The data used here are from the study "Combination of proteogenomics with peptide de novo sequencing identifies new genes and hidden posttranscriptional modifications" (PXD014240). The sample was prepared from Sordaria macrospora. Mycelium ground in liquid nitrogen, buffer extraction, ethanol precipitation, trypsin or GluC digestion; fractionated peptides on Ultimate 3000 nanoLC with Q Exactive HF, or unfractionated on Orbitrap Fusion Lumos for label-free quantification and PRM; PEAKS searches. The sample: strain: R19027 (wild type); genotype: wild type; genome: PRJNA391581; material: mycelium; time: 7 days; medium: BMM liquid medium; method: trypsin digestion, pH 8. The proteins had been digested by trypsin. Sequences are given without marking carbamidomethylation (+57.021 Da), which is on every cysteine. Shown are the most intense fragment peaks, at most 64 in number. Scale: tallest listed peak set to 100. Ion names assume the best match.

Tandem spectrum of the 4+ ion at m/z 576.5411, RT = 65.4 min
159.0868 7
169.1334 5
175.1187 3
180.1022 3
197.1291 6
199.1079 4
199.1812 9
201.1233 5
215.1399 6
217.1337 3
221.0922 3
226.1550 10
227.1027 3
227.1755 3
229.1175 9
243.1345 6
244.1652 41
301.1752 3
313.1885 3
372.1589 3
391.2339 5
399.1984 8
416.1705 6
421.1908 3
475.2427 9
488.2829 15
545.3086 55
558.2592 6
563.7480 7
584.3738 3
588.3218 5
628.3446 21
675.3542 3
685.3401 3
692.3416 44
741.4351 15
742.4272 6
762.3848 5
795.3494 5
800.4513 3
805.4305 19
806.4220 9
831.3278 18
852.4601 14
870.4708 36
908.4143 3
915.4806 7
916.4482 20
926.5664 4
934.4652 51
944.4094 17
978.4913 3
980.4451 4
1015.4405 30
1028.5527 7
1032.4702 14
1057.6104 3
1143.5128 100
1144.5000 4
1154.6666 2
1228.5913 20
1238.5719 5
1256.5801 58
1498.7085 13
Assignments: 199.1812 is int(II-CO) | 215.1399 is int(IE-CO) | 221.0922 is b2 | 226.1550 is y2-H2O | 227.1755 is int(II) | 243.1345 is int(IE) | 244.1652 is y2 | 313.1885 is int(IAQ) | 391.2339 is y3 | 416.1705 is b7^2 | 488.2829 is y4 | 545.3086 is y5 | 563.7480 is b10-NH3^2 | 628.3446 is y6-CH4SO | 685.3401 is b12^2 | 692.3416 is y6 | 805.4305 is y7 | 831.3278 is b7 | 870.4708 is y8-CH4SO | 916.4482 is y8-H2O | 934.4652 is y8 | 944.4094 is b8 | 1015.4405 is b9 | 1143.5128 is b10 | 1228.5913 is a11 | 1238.5719 is b11-H2O | 1256.5801 is b11 | 1498.7085 is b13
Match: YGKDDDHIAQIIELM[+15.9949]GPFPK (99%)
Mods: oxidation on M15; Formula: C104H159N25O32S; Intensity explained: 76%; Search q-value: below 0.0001; Taxon: Sordaria macrospora; Observed mass: 2302.135 Da; Residues the ladder does not order: Y1-G2, K3-H7, P19-K20